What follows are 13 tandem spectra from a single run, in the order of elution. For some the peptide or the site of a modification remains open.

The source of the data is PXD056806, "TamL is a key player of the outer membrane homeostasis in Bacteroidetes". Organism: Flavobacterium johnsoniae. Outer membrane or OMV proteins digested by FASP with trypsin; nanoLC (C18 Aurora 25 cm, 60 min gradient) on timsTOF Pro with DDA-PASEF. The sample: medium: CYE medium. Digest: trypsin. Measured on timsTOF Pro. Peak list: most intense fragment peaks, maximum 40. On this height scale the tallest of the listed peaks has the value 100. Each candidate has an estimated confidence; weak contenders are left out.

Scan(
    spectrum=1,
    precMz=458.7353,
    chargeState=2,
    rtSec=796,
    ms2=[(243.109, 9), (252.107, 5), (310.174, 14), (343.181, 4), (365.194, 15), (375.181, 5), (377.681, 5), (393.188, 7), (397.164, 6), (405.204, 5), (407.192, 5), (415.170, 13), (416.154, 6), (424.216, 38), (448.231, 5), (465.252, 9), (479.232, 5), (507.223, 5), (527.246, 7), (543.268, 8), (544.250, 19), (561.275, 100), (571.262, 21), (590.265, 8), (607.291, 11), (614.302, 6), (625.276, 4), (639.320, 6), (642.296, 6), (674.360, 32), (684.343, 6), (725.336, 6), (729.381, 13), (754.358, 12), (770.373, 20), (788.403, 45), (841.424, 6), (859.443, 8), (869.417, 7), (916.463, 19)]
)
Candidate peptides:
#1 GANIHNYK, probability 99%
PTMs: none
Calculated monoisotopic mass: 915.4563 Da
Share of listed intensity explained: 67%
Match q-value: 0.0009
Protein: L-glutamate gamma-semialdehyde dehydrogenase (SAMN05444388_101152, A0A1M5FX64)
Order taken from the database: Y7-K8
Fragment assignments: 310.174: y2; 424.216: y3; 561.275: y4; 674.360: y5; 788.403: y6; 859.443: y7; 243.109: b3; 607.291: b6; 407.192: y3-NH3; 543.268: y4-H2O; 544.250: y4-NH3; 590.265: b6-NH3; 916.463: parent; 252.107: internal HN; 365.194: internal NIH; 415.170: internal HNY; 479.232: internal NIHN

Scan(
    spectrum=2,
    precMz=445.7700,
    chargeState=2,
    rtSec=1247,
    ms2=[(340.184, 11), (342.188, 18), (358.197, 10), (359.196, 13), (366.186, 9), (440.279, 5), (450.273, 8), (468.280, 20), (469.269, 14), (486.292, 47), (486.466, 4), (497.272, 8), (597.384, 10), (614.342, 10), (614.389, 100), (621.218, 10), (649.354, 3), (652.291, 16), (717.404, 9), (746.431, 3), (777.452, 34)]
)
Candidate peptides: none found

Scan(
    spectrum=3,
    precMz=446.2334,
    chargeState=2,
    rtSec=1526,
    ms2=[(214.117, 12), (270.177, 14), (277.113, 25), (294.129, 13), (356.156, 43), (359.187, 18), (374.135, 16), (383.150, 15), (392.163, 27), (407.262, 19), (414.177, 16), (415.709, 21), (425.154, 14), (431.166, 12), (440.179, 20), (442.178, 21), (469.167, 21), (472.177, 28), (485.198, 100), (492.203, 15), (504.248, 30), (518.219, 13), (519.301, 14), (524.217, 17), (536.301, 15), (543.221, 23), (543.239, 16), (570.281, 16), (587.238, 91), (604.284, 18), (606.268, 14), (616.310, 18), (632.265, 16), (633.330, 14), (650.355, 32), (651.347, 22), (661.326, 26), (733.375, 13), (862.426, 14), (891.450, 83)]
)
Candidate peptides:
#1 GTT(-h2o)NEFLK, probability 80%
#2 GT(-h2o)TNEFLK, probability 10%
The doubt is over which residue is modified.
Protein: Uncharacterized protein (Fjoh_0504, A5FMM2)
Fragment assignments under the best match: 407.262: y3; 536.301: y4; 650.355: y5; 733.375: y6; 356.156: b4; 485.198: b5; 632.265: b6; 633.330: y5-NH3; 214.117: a3; 891.450: parent

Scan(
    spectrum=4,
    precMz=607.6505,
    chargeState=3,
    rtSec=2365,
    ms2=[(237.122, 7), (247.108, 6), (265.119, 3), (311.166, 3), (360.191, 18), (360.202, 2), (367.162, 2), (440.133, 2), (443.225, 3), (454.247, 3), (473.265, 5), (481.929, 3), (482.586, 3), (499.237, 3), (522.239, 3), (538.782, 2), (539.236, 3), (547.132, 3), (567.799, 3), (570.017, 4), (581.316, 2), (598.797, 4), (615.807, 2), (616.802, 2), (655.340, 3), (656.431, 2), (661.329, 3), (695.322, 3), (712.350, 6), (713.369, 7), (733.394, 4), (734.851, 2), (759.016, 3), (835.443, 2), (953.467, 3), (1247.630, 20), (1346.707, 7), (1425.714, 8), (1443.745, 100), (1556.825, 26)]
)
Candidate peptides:
#1 YTIPVNGGNATEIKDTK, probability 90%
PTMs: none
Calculated monoisotopic mass: 1819.9316 Da
Share of listed intensity explained: 73%
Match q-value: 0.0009
Protein: Peptidase S9, prolyl oligopeptidase active site domain protein (Fjoh_0636, A5FM97)
Order taken from the database: Y1-T2, N6-G7, G8-K17
Fragment assignments: 538.782: y10++; 1247.630: y12; 1346.707: y13; 1443.745: y14; 1556.825: y15; 265.119: b2; 473.265: y4-H2O; 615.807: y12-NH3++; 1425.714: y14-H2O; 713.369: y14-H2O++; 247.108: b2-H2O; 360.191: b3-H2O; 237.122: a2

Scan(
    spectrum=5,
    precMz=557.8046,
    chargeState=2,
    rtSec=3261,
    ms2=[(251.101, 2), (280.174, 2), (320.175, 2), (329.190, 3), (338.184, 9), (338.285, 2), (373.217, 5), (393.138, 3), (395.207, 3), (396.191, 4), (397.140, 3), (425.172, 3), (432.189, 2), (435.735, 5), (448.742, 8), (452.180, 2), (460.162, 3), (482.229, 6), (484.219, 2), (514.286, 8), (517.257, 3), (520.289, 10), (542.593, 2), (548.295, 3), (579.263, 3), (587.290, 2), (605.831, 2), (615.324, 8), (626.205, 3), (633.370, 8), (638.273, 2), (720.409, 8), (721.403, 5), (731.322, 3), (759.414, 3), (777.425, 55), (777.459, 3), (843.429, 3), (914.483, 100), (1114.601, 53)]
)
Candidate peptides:
#1 SIHGSIFTPR, probability 99%
PTMs: none
Calculated monoisotopic mass: 1113.5931 Da
Share of listed intensity explained: 79%
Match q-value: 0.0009
Order taken from the database: P9-R10
Fragment assignments: 373.217: y3; 520.289: y4; 633.370: y5; 720.409: y6; 777.425: y7; 914.483: y8; 514.286: y9++; 338.184: b3; 395.207: b4; 482.229: b5; 843.429: b8; 759.414: y7-H2O; 448.742: y8-H2O++; 320.175: b3-H2O; 1114.601: parent

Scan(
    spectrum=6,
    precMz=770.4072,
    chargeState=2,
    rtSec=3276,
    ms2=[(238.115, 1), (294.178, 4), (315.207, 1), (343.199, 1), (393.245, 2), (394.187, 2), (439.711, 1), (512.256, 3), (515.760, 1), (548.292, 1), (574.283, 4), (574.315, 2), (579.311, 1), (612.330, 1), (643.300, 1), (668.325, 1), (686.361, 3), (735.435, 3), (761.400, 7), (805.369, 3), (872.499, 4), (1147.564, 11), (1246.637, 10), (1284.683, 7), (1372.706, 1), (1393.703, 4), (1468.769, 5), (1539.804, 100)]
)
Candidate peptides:
#1 APSHFQHTAGLVFK, probability 99%
PTMs: none
Calculated monoisotopic mass: 1538.7994 Da
Share of listed intensity explained: 93%
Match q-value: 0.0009
Order taken from the database: F5-Q6, T8-L11
Fragment assignments: 294.178: y2; 393.245: y3; 735.435: y7; 872.499: y8; 574.315: y10++; 1284.683: y11; 686.361: y12++; 1468.769: y13; 668.325: b6; 805.369: b7; 1147.564: b11; 574.283: b11++; 1246.637: b12; 1393.703: b13; 238.115: b3-H2O; 394.187: b7-H2O++; 761.400: parent-H2O++; 1539.804: parent; 343.199: internal TAGL

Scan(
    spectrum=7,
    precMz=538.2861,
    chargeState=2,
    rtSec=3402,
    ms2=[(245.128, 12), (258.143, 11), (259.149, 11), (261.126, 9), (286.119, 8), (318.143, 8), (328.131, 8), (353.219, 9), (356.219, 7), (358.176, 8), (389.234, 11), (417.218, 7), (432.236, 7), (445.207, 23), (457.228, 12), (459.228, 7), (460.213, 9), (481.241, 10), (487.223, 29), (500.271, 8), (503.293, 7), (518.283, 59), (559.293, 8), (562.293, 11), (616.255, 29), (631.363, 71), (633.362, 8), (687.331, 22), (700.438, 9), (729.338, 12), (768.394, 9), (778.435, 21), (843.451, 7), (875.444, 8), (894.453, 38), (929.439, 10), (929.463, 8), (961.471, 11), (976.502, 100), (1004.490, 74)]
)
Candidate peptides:
#1 VTD(-h2o)FIELEK, probability 60%
#2 VT(-h2o)DFIELEK, probability 30%
The doubt is over which residue is modified.
Protein: Outer membrane protein TolC (SAMN05444388_102476, A0A1M5JCZ8)
Fragment assignments under the best match: 389.234: y3; 518.283: y4; 631.363: y5; 778.435: y6; 875.444: y7; 976.502: y8; 445.207: b4; 687.331: b6; 929.463: b8; 258.143: y2-H2O; 500.271: y4-H2O; 356.219: internal IEL; 358.176: internal D(-h2o)FI

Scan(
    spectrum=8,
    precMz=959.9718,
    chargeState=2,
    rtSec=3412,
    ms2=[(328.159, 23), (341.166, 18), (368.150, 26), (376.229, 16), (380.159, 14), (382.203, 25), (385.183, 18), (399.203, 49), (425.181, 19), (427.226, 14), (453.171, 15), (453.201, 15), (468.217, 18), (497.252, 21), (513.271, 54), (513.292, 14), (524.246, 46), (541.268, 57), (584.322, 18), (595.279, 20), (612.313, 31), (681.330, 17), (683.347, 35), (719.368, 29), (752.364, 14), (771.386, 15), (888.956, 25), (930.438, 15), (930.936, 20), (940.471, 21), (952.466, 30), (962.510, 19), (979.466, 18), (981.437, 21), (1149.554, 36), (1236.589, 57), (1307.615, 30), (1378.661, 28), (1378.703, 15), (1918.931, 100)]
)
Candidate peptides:
#1 AANAGGVAASGLEMTQN(deam)SIR, probability 55%
#2 AANAGGVAASGLEMTQ(deam)NSIR, probability 30%
The doubt is over which residue is modified.
Fragment assignments under the best match: 719.368: y6; 979.466: y8; 1149.554: y10; 1236.589: y11; 1307.615: y12; 1378.661: y13; 328.159: b4; 385.183: b5; 541.268: b7; 612.313: b8; 683.347: b9; 940.471: b12; 681.330: y13-NH3++; 368.150: b5-NH3; 425.181: b6-NH3; 524.246: b7-NH3; 595.279: b8-NH3; 752.364: b10-H2O; 1918.931: parent

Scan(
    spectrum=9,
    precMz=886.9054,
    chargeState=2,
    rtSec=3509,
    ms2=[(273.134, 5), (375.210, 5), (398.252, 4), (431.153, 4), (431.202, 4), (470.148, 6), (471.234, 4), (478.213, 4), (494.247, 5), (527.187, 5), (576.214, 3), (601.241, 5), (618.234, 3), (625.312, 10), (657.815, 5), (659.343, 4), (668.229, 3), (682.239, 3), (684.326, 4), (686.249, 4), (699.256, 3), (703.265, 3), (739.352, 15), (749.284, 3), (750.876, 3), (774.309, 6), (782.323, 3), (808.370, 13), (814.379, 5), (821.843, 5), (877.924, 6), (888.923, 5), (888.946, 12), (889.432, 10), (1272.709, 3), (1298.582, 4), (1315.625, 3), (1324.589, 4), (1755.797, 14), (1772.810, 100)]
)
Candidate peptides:
#1 GTNWQ(deam)DAIFNNHAQR, probability 45%
#2 GTN(deam)WQDAIFNNHAQR, probability 10%
The doubt is over which residue is modified.
Fragment assignments under the best match: 625.312: y5; 739.352: y6; 657.815: y11++; 703.265: b6; 774.309: b7; 494.247: y4-NH3; 686.249: b6-NH3; 1772.810: parent

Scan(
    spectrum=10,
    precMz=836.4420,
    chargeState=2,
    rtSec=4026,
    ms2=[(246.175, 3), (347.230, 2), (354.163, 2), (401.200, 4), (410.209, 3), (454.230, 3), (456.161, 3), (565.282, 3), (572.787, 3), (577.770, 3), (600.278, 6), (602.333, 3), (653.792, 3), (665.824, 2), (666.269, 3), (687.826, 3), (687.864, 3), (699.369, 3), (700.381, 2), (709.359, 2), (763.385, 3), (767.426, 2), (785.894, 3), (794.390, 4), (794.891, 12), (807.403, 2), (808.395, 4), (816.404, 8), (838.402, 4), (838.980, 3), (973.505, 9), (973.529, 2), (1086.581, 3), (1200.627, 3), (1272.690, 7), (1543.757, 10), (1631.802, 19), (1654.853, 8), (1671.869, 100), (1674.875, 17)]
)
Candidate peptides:
#1 GELTANLHAYIDQVK, probability 80%
Fragment assignments: 246.175: y2; 973.505: y8; 1086.581: y9; 1200.627: y10; 401.200: b4; 699.369: b7; 454.230: b9++; 763.385: b14++; 410.209: b8-NH3++

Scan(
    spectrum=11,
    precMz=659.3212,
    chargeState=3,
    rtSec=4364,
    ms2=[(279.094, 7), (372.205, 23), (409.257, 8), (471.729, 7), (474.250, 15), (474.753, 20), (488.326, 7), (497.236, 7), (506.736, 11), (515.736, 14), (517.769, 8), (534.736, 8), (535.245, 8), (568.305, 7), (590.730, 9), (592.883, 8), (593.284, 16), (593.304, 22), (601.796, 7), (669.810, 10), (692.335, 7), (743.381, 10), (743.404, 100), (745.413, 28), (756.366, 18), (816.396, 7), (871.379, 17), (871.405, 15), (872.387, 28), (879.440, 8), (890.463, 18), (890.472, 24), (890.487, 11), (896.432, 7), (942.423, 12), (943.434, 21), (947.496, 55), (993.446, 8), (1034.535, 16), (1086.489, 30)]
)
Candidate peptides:
#1 HNLLDYDASGFGTD(-h2o)LSIR, probability 20%
#2 HNLLDYDASGFGT(-h2o)DLSIR, probability 15%
The doubt is over which residue is modified.
Fragment assignments under the best match: 488.326: y4; 743.404: y7; 372.205: y7++; 890.472: y8; 947.496: y9; 474.250: y9++; 1034.535: y10; 517.769: y10++; 692.335: y13++; 593.304: b5; 756.366: b6; 871.405: b7; 942.423: b8; 471.729: b8++; 1086.489: b10; 568.305: y5-NH3; 601.796: y12-H2O++; 534.736: b10-H2O++

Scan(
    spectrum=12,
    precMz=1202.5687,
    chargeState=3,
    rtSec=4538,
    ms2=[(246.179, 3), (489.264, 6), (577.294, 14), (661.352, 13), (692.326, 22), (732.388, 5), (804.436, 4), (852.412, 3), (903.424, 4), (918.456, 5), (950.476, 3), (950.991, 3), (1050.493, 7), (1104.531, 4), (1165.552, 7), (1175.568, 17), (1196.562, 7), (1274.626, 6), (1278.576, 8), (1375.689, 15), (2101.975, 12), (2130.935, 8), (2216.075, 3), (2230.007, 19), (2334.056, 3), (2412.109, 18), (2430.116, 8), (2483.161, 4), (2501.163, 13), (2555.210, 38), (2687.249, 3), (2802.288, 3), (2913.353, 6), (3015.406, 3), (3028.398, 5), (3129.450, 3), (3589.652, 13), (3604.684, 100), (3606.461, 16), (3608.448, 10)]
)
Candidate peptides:
#1 TAAAYVDPNFPENNSDPVNNVTVAWDAAATNEVK with an M+1 precursor, probability 75%
#2 TAAAYVDPNFPENNSDPVN(deam)NVTVAWDAAATNEVK, probability 10%
#3 TAAAYVDPNFPENNSDPVNN(deam)VTVAWDAAATNEVK, probability 5%
Protein: RagB/SusD domain protein (Fjoh_4558, A5FB66)
Fragment assignments under the best match: 246.179: y2; 489.264: y4; 661.352: y6; 732.388: y7; 918.456: y9; 1104.531: y10; 1175.568: y11; 1274.626: y12; 1375.689: y13; 2555.210: y24; 2913.353: y27; 3028.398: y28; 577.294: b6; 692.326: b7; 903.424: b9; 1050.493: b10; 2130.935: b20; 2230.007: b21; 2430.116: b23; 2501.163: b24; 2687.249: b25; 2802.288: b26; 3015.406: b29; 2412.109: b23-H2O; 2483.161: b24-H2O; 1196.562: parent-NH3+++; 3604.684: parent

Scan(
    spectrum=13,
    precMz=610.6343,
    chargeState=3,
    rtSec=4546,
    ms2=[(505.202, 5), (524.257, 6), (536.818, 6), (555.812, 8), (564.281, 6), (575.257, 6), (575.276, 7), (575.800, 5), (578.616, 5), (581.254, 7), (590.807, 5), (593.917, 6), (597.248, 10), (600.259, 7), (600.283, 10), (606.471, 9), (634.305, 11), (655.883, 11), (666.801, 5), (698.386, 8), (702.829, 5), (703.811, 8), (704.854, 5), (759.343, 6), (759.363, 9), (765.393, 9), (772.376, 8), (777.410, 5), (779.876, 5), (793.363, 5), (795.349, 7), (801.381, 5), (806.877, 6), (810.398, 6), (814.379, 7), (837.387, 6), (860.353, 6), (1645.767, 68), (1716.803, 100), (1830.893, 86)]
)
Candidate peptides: unassigned